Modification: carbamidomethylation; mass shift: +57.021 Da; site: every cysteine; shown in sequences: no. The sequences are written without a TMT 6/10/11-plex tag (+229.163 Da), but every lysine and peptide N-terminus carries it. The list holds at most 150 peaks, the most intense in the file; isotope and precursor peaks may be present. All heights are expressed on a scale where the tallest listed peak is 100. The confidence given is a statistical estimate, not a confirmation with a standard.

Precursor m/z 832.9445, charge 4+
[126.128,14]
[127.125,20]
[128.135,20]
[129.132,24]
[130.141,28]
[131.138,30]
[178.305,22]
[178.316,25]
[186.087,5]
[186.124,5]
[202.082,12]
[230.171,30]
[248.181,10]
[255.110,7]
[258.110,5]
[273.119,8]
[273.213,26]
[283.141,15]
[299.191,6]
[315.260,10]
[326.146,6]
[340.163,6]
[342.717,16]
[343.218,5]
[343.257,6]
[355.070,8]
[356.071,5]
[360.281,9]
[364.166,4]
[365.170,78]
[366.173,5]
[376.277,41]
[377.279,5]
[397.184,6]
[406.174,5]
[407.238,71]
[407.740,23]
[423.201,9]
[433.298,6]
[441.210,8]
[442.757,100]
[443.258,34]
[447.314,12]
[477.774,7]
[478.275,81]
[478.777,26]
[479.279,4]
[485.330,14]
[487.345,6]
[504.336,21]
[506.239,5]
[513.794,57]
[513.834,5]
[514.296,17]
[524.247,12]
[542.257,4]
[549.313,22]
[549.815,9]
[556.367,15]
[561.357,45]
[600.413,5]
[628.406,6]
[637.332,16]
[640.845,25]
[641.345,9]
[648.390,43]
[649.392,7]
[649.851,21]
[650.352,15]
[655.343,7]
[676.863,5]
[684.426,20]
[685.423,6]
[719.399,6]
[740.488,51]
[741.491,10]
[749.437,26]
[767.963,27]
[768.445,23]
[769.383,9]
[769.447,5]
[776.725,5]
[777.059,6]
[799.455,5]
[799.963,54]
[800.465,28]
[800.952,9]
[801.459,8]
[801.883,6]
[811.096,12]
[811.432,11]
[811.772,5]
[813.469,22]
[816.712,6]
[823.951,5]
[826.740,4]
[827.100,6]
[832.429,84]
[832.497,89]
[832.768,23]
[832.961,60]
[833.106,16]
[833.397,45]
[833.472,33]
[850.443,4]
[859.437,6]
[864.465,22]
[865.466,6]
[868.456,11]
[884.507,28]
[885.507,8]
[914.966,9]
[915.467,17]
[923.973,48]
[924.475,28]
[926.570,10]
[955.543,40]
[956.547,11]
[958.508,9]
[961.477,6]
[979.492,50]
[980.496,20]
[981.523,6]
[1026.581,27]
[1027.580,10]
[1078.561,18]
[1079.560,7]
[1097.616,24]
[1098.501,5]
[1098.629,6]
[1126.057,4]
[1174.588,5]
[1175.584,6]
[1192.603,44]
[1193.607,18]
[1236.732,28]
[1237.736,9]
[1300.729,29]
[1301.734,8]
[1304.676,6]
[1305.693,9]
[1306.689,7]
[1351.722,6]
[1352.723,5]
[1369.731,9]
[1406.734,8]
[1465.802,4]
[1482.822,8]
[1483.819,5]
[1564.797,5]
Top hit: ALAAQEAAAANSAIPGQGTTINVDDTSGGAK
Reliability: almost certain
Precursor error: +5.3 ppm
Intensity explained: 39%
Backbone bonds with an ion: 23 of 30
From protein: Ras-related protein RABA2c (RABA2C, Q96283)
Protein positions: 181-211
Taxon: Arabidopsis thaliana
Observed mass: 3327.749 Da
Order taken from the database: A1-A3, N11-A13, P15-Q17, G18-T19
Fragment assignments: 979.492 [y8], 923.973 [y17++], 561.357 [y4], 1192.603 [y10], 648.390 [y5], 376.277 [y1], 955.543 [b8], 230.171 [tag ion], 131.138 [tag reporter], 924.475 [y17++ M+1], 884.507 [b7], 130.141 [tag reporter], 1026.581 [b9], 749.437 [y6], 273.213 [a1], 129.132 [tag reporter], 1097.616 [b10], 864.465 [y7], 813.469 [b6], 504.336 [y3], 128.135 [tag reporter], 127.125 [tag reporter], 684.426 [b5], 980.496 [y8 M+1], 1078.561 [y9], 1193.607 [y10 M+1], 915.467 [y17-NH3++], 556.367 [b4], 283.141 [internal PGQ], 126.128 [tag reporter], 485.330 [b3], 202.082 [internal SGG], 447.314 [y2], 956.547 [b8 M+1], 1027.580 [b9 M+1], 1369.731 [b13], 914.966 [y17-H2O++], 1305.693 [y11], 1406.734 [y12], 273.119 [internal ANS], 885.507 [b7 M+1], 441.210 [internal PGQGT], 1482.822 [b14], 649.392 [y5 M+1], 1306.689 [y11 M+1], 1079.560 [y9 M+1], 255.110 [internal ANS-H2O], 961.477 [y8-H2O], 340.163 [internal PGQG], 1098.629 [b10 M+1], 865.466 [y7 M+1], 1351.722 [b13-H2O], 1175.584 [y10-NH3], 377.279 [y1 M+1], 1352.723 [b13-H2O M+1], 1174.588 [y10-H2O], 1564.797 [y14], 186.087 [internal GGA], 1483.819 [b14 M+1], 542.257 [internal PGQGTT]

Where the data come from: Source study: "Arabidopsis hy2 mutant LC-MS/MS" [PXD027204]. This one is from Arabidopsis thaliana. Experimental condition: strain: Col-4; material: seedlings; genotype: wild type; medium: half-strength Murashige and Skoog, 1% sucrose, agar; fraction: 5. The sample was digested using trypsin. MS2 spectra: HCD, acquired on Orbitrap Fusion Lumos.